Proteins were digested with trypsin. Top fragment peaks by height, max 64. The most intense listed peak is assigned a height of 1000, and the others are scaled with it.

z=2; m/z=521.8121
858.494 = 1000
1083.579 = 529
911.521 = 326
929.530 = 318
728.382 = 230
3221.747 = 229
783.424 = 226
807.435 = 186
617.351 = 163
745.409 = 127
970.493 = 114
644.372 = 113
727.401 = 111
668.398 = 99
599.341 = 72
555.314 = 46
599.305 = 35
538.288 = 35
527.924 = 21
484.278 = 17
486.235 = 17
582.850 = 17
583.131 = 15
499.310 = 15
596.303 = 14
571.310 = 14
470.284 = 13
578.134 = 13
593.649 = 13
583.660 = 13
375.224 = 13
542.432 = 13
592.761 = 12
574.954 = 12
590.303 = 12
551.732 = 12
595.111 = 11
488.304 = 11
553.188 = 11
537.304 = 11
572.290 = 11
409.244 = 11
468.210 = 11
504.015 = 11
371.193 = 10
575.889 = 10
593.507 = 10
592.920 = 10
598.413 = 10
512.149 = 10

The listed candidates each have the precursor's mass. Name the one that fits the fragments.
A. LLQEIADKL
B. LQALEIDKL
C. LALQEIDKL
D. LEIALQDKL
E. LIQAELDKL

Option: C; peptide: LALQEIDKL. Tally of matched b and y ions: 6 for A, 8 for B, 10 for C, 5 for D and 8 for E.

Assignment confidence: 99%
Labelled peaks: 375.224 y_3; 488.304 y_4; 617.351 y_5; 745.409 y_6; 858.494 y_7; 929.530 y_8; 555.314 b_5; 668.398 b_6; 783.424 b_7; 911.521 b_8; 599.341 y_5-H2O; 727.401 y_6-H2O; 728.382 y_6-NH3; 409.244 b_4-NH3; 537.304 b_5-H2O; 538.288 b_5-NH3; 371.193 int. LQE; 484.278 int. LQEI